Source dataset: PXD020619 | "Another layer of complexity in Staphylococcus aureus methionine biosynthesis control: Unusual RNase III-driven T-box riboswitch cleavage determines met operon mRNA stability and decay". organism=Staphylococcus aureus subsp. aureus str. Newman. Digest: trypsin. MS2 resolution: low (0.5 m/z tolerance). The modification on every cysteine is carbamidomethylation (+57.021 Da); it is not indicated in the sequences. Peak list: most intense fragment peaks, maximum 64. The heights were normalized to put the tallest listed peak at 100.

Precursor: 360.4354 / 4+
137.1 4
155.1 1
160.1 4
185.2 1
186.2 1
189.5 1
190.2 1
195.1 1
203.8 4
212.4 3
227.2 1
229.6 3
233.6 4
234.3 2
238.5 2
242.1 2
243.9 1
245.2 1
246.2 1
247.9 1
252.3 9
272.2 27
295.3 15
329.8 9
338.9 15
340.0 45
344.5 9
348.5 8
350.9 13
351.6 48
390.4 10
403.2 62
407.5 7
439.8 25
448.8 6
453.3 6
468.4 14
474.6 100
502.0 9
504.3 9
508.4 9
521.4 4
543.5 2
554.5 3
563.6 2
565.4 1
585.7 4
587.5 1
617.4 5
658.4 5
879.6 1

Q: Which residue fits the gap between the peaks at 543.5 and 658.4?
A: Difference 114.9, in line with aspartate (D) (residue mass 115.0).

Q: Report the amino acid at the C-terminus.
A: Lysine, symbol K.

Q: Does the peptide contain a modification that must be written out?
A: Yes, it is modified: a heavy SILAC label on R2, oxidation on M6 and a heavy SILAC label on K12.

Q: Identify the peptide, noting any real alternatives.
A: QR[Label:13C(6)15N(4)]EPLM[Oxidation]DGPHPK[Label:13C(6)15N(2)] [near certain]

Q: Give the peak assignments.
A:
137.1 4 [y1-H2O+]
155.1 1 [unassigned]
160.1 4 [unassigned]
185.2 1 [unassigned]
186.2 1 [unassigned]
189.5 1 [unassigned]
190.2 1 [unassigned]
195.1 1 [unassigned]
203.8 4 [unassigned]
212.4 3 [unassigned]
227.2 1 [unassigned]
229.6 3 [unassigned]
233.6 4 [unassigned]
234.3 2 [y2-H2O+]
238.5 2 [unassigned]
242.1 2 [unassigned]
243.9 1 [unassigned]
245.2 1 [unassigned]
246.2 1 [unassigned]
247.9 1 [unassigned]
252.3 9 [y2+]
272.2 27 [y5++]
295.3 15 [b2+]
329.8 9 [y6++]
338.9 15 [unassigned]
340.0 45 [unassigned]
344.5 9 [unassigned]
348.5 8 [unassigned]
350.9 13 [unassigned]
351.6 48 [unassigned]
390.4 10 [unassigned]
403.2 62 [y7++]
407.5 7 [unassigned]
439.8 25 [b7-H2O++]
448.8 6 [b7++]
453.3 6 [unassigned]
468.4 14 [y4-H2O+ or b8-H2O++]
474.6 100 [unassigned]
502.0 9 [unassigned]
504.3 9 [b4-NH3+]
508.4 9 [y9++]
521.4 4 [b4+]
543.5 2 [y5+]
554.5 3 [unassigned]
563.6 2 [unassigned]
565.4 1 [unassigned]
585.7 4 [unassigned]
587.5 1 [unassigned]
617.4 5 [b5-NH3+]
658.4 5 [y6+]
879.6 1 [unassigned]

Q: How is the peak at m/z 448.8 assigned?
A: The m/z 448.8 peak is b7++, meaning the first 7 residues (QREPLMD), charge 2+.

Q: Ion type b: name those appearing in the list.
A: b2, b4 and b7.

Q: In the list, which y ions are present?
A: y2, y5, y6, y7 and y9.

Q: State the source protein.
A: DUF2188 domain-containing protein (NWMN_2406, A0A0H3KIU5), residues 143 to 154.